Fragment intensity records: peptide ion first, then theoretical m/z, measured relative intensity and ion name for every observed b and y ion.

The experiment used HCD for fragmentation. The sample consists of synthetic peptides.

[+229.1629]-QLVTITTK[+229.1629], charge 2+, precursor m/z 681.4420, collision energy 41
(358.23, 9999) [b1]
(376.28, 3100) [y1]
(471.31, 6699) [b2]
(477.32, 2300) [y2]
(570.38, 4199) [b3]
(578.37, 3798) [y3]
(671.43, 3501) [b4]
(691.46, 1400) [y4]
(784.51, 900) [b5]
(792.50, 2600) [y5]
(885.56, 500) [b6]
(891.57, 1400) [y6]
(986.61, 100) [b7]
(1004.66, 1000) [y7]

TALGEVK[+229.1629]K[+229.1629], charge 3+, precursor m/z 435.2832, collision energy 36
(173.09, 2800) [b2]
(286.18, 100) [b3]
(367.27, 1300) [y2 2+]
(376.28, 1200) [y1]
(416.80, 1999) [y3 2+]
(481.33, 1600) [y4 2+]
(509.84, 9999) [y5 2+]
(566.38, 5297) [y6 2+]
(601.90, 600) [y7 2+]
(733.53, 100) [y2]

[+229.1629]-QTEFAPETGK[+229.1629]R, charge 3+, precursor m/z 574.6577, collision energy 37
(120.08, 1800) [imm. F]
(175.12, 3000) [y1]
(295.20, 400) [y3 2+]
(345.73, 9999) [y4 2+]
(358.23, 2600) [b1]
(458.77, 3300) [y6 2+]
(459.28, 2400) [b2]
(494.29, 900) [y7 2+]
(567.83, 3501) [y8 2+]
(588.32, 5600) [b3]
(589.40, 100) [y3]
(632.35, 1200) [y9 2+]
(682.87, 5000) [y10 2+]
(690.45, 800) [y4]
(735.39, 5097) [b4]
(774.43, 3200) [b10 2+]
(806.42, 6000) [b5]
(819.49, 300) [y5]
(916.54, 3501) [y6]
(987.58, 1200) [y7]
(1032.52, 1800) [b7]
(1134.65, 700) [y8]
(1263.69, 400) [y9]
(1364.74, 800) [y10]

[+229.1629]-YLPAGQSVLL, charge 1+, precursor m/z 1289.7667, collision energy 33
(393.23, 7997) [b1]
(506.32, 9999) [b2]
(603.37, 600) [b3]
(674.41, 1600) [b4]
(731.43, 1000) [b5]
(784.46, 1300) [y8]
(859.49, 1400) [b6]
(897.54, 300) [y9]
(946.52, 1500) [b7]
(1045.59, 1000) [b8]
(1158.67, 400) [b9]

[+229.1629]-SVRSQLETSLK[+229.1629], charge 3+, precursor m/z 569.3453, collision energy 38
(245.18, 200) [y2 2+]
(286.69, 2700) [b3 2+]
(288.70, 100) [y3 2+]
(317.20, 1000) [b1]
(330.21, 1800) [b4 2+]
(339.22, 300) [y4 2+]
(376.28, 9999) [y1]
(394.23, 2300) [b5 2+]
(416.27, 1600) [b2]
(450.78, 1100) [b6 2+]
(460.29, 200) [y6 2+]
(489.36, 5000) [y2]
(515.30, 6498) [b7 2+]
(524.32, 300) [y7 2+]
(565.82, 1999) [b8 2+]
(572.37, 400) [b3]
(576.39, 7201) [y3]
(609.34, 3100) [b9 2+]
(645.88, 200) [y9 2+]
(659.40, 1200) [b4]
(665.88, 1400) [b10 2+]
(677.44, 7299) [y4]
(695.42, 500) [y10 2+]
(787.46, 300) [b5]
(806.48, 2600) [y5]
(900.55, 200) [b6]
(919.57, 1000) [y6]
(1029.59, 700) [b7]
(1047.62, 200) [y7]
(1130.64, 300) [b8]
(1134.66, 500) [y8]
(1217.67, 400) [b9]
(1330.75, 300) [b10]

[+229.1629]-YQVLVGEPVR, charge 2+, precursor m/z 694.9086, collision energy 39
(175.12, 6899) [y1]
(274.19, 300) [y2]
(371.24, 9999) [y3]
(393.23, 5200) [b1]
(500.28, 400) [y4]
(521.29, 7099) [b2]
(557.30, 2199) [y5]
(620.36, 6601) [b3]
(656.37, 1899) [y6]
(733.44, 7201) [b4]
(769.46, 3000) [y7]
(832.51, 3701) [b5]
(868.53, 2800) [y8]
(889.53, 3401) [b6]
(996.58, 3300) [y9]
(1018.58, 4499) [b7]
(1115.63, 300) [b8]
(1214.70, 1000) [b9]